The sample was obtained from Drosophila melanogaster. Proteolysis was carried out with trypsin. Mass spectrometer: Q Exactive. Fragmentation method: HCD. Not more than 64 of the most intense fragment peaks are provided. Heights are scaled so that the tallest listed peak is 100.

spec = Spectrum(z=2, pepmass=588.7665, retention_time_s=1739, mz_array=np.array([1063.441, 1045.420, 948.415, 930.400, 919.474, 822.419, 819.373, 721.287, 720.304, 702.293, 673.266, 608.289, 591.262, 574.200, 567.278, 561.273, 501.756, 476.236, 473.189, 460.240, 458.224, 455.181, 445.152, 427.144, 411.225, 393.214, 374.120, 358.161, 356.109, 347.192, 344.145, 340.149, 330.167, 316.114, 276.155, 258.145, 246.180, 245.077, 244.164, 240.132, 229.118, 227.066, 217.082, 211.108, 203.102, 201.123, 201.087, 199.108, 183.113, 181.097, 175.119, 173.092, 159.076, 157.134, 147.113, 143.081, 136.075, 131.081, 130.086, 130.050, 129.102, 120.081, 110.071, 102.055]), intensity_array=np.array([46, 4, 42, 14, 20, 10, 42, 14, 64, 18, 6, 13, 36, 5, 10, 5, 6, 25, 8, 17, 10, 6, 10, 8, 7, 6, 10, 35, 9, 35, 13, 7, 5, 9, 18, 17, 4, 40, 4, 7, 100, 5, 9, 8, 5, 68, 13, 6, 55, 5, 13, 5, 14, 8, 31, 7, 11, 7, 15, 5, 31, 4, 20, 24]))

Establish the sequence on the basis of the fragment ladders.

With m/z 588.7665 and charge 2+, the precursor has a neutral mass of 1175.518 Da.

We read the y series from the C-terminus, starting from water plus a proton (19.018):
y1 147.113: +128.095 = K
y2 276.155: +129.042 = E
y3 347.192: +71.037 = A
y4 476.236: +129.044 = E
y5 591.262: +115.026 = D
y6 720.304: +129.042 = E
y7 819.373: +99.069 = V
y8 948.415: +129.042 = E
y9 1063.441: +115.026 = D
How far from the last y ion to MH+? 113.08 = L/I

Stepping through the b ions from the N-terminus, beginning from a proton (1.007):
b2 229.118: +228.111 = maybe D + L/I, or E + V, or M + P; order not shown
b3 358.161: +129.043 = E

We match the spectrum to LDEVEDEAEK, calculated mass 1175.519 Da. The ladders do not distinguish L from I.

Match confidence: 99%
Interpreted peaks: y1 = 147.113 | y2 = 276.155 | y3 = 347.192 | y4 = 476.236 | y5 = 591.262 | y6 = 720.304 | y7 = 819.373 | y8 = 948.415 | y9 = 1063.441 | b2 = 229.118 | b3 = 358.161 | y1-H2O = 129.102 | y1-NH3 = 130.086 | y2-H2O = 258.145 | y4-H2O = 458.224 | y6-H2O = 702.293 | y8-H2O = 930.400 | b2-H2O = 211.108 | b3-H2O = 340.149 | a2 = 201.123 | a3 = 330.167 | int EA-CO = 173.092 | int EA = 201.087 | int DE-CO = 217.082 | int DE-H2O = 227.066 | int DE = 245.077 | int DEA = 316.114 | int DEV = 344.145 | int EDE-H2O = 356.109 | int EDE = 374.120 | int DEVE = 473.189 | imm E = 102.055